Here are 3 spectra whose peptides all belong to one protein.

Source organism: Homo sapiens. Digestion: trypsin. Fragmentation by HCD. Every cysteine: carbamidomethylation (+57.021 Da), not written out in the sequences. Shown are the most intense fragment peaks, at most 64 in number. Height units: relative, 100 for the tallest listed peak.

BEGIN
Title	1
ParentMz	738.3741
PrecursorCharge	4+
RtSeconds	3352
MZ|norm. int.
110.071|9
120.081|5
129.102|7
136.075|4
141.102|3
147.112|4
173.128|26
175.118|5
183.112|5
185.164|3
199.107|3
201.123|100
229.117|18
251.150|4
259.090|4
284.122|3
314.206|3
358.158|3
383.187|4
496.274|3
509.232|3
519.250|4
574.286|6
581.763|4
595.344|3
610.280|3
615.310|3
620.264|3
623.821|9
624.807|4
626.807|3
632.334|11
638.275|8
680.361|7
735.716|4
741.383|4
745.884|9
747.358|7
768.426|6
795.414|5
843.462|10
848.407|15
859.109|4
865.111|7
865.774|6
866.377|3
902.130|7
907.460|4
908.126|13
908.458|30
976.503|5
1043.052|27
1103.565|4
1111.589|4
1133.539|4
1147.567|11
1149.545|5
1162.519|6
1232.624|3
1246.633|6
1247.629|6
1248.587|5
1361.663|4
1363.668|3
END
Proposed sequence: DLEEELHPGEVLVMLVGNKTDLSQER
Est. probability: 99%
Peak assignments: 201.123 = a(2) | 908.458 = y(24)³⁺ M+1 | 1043.052 = y(19)²⁺ | 229.117 = b(2) | 848.407 = y(7) | 908.126 = y(24)³⁺ | 1147.567 = y(10) | 632.334 = y(5) | 623.821 = y(11)²⁺ | 745.884 = y(13)²⁺ | 110.071 = imm(H) | 747.358 = y(6) | 865.111 = y(23)³⁺ | 680.361 = y(12)²⁺ | 574.286 = y(10)²⁺ | 1247.629 = y(11) M+1 | 1246.633 = y(11) | 795.414 = y(14)²⁺ | 175.118 = y(1) | 976.503 = y(8) | 519.250 = y(4) | 251.150 = int(LH) | 741.383 = y(20)³⁺ | 1111.589 = y(20)²⁺ | 1361.663 = b(12) | 259.090 = int(EE) | 358.158 = b(3) | 509.232 = int(EELH) | 284.122 = int(PGE) | 595.344 = int(PGEVLV) | 615.310 = y(5)-NH3 | 866.377 = b(7) | 496.274 = int(PGEVL)

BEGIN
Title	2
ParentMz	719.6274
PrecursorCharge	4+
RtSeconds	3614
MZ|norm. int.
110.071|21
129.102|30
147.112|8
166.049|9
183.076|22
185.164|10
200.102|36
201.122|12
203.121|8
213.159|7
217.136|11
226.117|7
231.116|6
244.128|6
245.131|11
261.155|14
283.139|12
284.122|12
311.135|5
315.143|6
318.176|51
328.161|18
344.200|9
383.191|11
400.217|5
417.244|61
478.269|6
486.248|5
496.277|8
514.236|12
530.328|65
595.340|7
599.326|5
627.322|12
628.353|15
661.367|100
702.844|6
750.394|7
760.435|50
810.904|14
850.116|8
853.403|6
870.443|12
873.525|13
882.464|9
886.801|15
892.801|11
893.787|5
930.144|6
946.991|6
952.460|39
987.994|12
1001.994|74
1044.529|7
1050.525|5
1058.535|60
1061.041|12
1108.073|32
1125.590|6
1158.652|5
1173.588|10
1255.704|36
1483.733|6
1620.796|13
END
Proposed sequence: AQQWLKDLEEELHPGEVLVMLVGNK
Est. probability: 99%
Peak assignments: 661.367 = y(6) | 1001.994 = b(17)²⁺ | 530.328 = y(5) | 417.244 = y(4) | 1058.535 = b(18)²⁺ | 318.176 = y(3) | 760.435 = y(7) | 952.460 = b(16)²⁺ | 200.102 = b(2) | 1255.704 = y(12) | 1108.073 = b(19)²⁺ | 129.102 = y(1)-H2O | 183.076 = b(2)-NH3 | 110.071 = imm(H) | 328.161 = b(3) | 628.353 = y(12)²⁺ | 261.155 = y(2) | 810.904 = b(13)²⁺ | 1620.796 = b(13) | 873.525 = y(8) | 1061.041 = y(19)²⁺ | 870.443 = b(7) | 627.322 = b(5) | 514.236 = b(4) | 284.122 = int(PGE) | 383.191 = int(PGEV) | 217.136 = int(ML-CO) | 892.801 = y(23)³⁺ | 245.131 = int(ML) | 1173.588 = b(20)²⁺ | 185.164 = int(VL-CO) | 882.464 = y(16)²⁺ | 344.200 = int(LVM) | 850.116 = y(22)³⁺ | 147.112 = y(1) | 203.121 = int(VM-CO) | 496.277 = int(PGEVL) | 750.394 = y(20)³⁺ | 213.159 = int(VL) | 595.340 = int(PGEVLV) | 946.991 = y(17)²⁺ | 315.143 = int(QW) | 231.116 = int(VM) | 244.128 = y(2)-NH3 | 1483.733 = b(12) | 311.135 = b(3)-NH3 | 599.326 = a(5) | 486.248 = a(4) | 400.217 = y(4)-NH3 | 1158.652 = y(11)

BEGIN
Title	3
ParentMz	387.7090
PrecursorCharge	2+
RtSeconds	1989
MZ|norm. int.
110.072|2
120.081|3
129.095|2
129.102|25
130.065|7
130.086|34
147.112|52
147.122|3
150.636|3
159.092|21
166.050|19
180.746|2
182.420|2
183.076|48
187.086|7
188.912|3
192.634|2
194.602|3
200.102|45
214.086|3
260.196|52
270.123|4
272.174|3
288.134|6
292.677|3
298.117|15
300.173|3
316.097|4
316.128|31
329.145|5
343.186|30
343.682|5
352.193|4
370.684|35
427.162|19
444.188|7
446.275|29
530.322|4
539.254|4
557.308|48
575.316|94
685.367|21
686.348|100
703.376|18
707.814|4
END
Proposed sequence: AQQ[Deamidated]WLK
Est. probability: 99%
Peak assignments: 686.348 = y(5)-NH3 | 575.316 = y(4) | 147.112 = y(1) | 260.196 = y(2) | 183.076 = b(2)-NH3 | 557.308 = y(4)-H2O | 200.102 = b(2) | 130.086 = y(1)-NH3 | 316.128 = int(Q[Deamidated]W) | 446.275 = y(3) | 129.102 = y(1)-H2O | 159.092 = imm(W) | 703.376 = y(5) | 444.188 = int(QQ[Deamidated]W) | 288.134 = int(Q[Deamidated]W-CO) | 329.145 = b(3) | 352.193 = y(5)²⁺

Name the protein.
Ras-related protein Rab-17 (RAB17, Q9H0T7).

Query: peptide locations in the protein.
AQQWLK (109-114), AQQWLKDLEEELHPGEVLVMLVGNK (109-133), DLEEELHPGEVLVMLVGNKTDLSQER (115-140).

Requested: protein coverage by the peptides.
The protein has 212 residues and they cover 32 of them (15%).